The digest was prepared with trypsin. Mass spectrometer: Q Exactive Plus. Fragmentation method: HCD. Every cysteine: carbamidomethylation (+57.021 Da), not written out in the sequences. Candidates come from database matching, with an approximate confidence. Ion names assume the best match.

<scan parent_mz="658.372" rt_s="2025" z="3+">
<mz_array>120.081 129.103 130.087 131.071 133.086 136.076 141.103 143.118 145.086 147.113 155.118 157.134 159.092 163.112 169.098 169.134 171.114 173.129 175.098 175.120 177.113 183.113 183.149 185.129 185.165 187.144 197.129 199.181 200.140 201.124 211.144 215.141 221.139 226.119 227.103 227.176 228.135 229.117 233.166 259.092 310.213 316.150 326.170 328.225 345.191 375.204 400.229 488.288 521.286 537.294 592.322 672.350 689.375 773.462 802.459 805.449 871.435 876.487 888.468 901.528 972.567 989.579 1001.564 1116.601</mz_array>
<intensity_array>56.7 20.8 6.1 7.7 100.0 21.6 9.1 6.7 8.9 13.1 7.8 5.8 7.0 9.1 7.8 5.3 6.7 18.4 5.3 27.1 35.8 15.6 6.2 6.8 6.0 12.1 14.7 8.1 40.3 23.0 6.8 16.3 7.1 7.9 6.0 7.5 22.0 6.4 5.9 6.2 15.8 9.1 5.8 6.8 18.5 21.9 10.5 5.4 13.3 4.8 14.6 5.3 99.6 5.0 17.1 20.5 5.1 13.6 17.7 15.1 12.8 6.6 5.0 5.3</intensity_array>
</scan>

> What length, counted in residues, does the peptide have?
Residues: 19.

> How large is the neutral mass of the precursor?
1972.094 Da = 3 × (m/z − 1.00728).

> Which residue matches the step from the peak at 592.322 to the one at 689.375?
That is a gap of 97.053, so it matches proline (P) (residue mass 97.053).

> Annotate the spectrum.
175.120 y1 +R, 521.286 y5, 592.322 y6 +A, 689.375 y7 +P, 345.191 y7^2+, 802.459 y8 +L, 901.528 y9 +V, 972.567 y10 +A, 228.135 b2 +NL, 375.204 b3 +F, 488.288 b4 +L, 888.468 b8, 672.350 y7-NH3, 871.435 b8-NH3, 200.140 a2, 141.103 int. PA-CO, 143.118 int. AV-CO, 157.134 int. LA-CO, 169.098 int. PA, 171.114 int. AV, 183.149 int. LP-CO, 185.129 int. LA, 187.144 int. LT-CO, 197.129 int. LT-H2O, 211.144 int. LP, 215.141 int. LT, 226.119 int. PAG, 310.213 int. VLP, 120.081 imm F

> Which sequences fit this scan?
NLFLTGNQLAVLPAGAFAR, probability 0.99

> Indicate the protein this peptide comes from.
Trophoblast glycoprotein (TPBG, Q13641), residues 95 to 113.

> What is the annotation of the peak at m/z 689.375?
The signal at m/z 689.375 corresponds to y7, namely the last 7 residues (PAGAFAR), charge 1+.